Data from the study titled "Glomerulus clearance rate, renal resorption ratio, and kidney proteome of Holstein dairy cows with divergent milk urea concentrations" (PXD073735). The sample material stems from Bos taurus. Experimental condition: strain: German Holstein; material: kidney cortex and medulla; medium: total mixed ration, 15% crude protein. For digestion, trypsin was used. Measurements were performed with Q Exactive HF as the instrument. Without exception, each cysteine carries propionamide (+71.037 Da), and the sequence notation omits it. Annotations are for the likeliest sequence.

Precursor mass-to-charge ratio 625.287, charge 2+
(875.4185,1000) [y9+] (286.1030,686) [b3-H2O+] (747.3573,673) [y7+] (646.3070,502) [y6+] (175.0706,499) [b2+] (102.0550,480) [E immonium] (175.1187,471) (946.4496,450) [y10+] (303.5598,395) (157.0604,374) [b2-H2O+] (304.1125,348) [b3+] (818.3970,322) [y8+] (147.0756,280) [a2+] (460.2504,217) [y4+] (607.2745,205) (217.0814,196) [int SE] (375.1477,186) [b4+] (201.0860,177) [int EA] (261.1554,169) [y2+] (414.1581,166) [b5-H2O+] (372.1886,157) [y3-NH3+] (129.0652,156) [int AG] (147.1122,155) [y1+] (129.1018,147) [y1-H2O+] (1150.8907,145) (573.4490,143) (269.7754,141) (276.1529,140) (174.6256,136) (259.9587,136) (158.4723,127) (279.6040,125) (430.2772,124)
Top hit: SSEAGATGEAQNK
Posterior probability: 99%
Close rivals: nothing close
Modified residues: none
Formula: C48H80N16O23
Matched intensity: 76%
Bonds covered: 9 of 12
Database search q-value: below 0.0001
Protein match: ATP-dependent RNA helicase DHX29 (DHX29, E1B9N7)
Protein positions: 27-39
Observed mass: 1248.559 Da
Order taken from the database: G8-E9, A10-Q11